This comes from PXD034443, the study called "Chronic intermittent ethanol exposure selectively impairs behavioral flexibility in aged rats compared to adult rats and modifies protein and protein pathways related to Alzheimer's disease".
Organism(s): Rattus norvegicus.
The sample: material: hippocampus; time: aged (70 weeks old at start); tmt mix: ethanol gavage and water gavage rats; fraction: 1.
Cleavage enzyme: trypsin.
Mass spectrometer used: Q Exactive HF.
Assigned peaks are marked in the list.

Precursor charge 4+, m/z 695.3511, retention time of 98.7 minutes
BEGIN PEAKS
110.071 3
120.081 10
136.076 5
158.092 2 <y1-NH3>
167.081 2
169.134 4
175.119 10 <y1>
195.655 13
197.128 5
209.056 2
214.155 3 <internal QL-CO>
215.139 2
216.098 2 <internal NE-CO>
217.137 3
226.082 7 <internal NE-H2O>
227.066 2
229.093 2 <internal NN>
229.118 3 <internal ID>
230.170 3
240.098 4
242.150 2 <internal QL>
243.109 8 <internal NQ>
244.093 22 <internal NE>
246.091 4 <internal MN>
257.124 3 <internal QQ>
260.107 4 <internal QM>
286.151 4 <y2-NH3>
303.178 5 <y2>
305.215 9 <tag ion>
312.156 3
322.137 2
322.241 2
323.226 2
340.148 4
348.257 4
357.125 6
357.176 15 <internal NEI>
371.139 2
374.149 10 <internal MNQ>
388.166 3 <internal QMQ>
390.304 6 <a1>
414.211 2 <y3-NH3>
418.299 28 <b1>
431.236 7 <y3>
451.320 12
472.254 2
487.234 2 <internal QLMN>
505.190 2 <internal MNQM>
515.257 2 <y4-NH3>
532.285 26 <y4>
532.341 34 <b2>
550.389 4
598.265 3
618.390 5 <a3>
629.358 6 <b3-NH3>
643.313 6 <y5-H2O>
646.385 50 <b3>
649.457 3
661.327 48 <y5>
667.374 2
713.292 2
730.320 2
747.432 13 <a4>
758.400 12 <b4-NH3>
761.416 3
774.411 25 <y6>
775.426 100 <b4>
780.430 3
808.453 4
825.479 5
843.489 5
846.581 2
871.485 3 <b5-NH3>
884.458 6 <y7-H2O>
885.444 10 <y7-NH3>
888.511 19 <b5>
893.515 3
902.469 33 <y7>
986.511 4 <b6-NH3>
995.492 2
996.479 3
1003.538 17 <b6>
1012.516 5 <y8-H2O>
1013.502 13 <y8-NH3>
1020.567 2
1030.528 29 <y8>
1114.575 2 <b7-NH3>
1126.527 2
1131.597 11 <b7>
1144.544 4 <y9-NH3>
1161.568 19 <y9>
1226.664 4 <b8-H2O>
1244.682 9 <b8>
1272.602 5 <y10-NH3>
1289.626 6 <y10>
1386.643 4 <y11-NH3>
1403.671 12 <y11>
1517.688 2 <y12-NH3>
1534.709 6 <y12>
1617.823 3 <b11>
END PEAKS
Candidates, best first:
1. (tmtpro)-INNEIDQLMNQMQQIETQQR, probability 0.99
Modified residues: a TMTpro tag on the N-terminus
Elemental formula: C108[13C]7H193N33[15N]2O40S2
Calculated monoisotopic mass: 2777.3761 Da
Error: -0.3 ppm
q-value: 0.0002
Organism: Rattus norvegicus
Precursor neutral mass: 2777.375 Da
Residues whose order the peaks leave open: none